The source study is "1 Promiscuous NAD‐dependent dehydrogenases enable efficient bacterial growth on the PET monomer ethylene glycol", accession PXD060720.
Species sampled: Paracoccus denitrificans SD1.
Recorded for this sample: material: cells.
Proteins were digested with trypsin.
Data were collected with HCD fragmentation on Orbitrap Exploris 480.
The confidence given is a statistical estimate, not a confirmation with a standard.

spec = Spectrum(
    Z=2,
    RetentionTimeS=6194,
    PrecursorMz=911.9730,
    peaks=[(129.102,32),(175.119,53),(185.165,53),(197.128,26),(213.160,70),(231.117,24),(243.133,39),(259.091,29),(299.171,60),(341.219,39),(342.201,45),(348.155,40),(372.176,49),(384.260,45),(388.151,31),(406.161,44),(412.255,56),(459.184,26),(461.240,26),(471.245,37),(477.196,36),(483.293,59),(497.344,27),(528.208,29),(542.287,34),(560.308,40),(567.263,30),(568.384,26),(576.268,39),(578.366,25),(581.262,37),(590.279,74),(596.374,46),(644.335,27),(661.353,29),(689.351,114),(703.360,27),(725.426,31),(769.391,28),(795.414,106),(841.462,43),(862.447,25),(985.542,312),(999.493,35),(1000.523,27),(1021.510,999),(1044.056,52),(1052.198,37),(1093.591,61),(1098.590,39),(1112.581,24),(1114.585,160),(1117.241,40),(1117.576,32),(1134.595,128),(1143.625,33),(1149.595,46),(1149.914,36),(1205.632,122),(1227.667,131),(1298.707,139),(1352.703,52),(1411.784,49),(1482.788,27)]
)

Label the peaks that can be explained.
175.119 = y1+ +R | 795.414 = y7+ | 1021.510 = y9+ +PE | 1134.595 = y10+ +I | 1205.632 = y11+ +A | 1352.703 = y12+ +F | 862.447 = y15++ +LEE | 213.160 = b2+ +VL | 342.201 = b3+ +E | 471.245 = b4+ +E | 689.351 = b6+ +FA | 1117.576 = y10-NH3+ | 185.165 = a2+ | 661.353 = a6+ | 243.133 = int(LE) | 259.091 = int(EE) | 348.155 = int(EFA) | 372.176 = int(LEE) | 388.151 = int(EEF-H2O) | 406.161 = int(EEF) | 461.240 = int(EFAI) | 477.196 = int(EEFA)

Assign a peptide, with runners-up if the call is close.
VLEEFAIPEPFSAAFR (prob. 99%)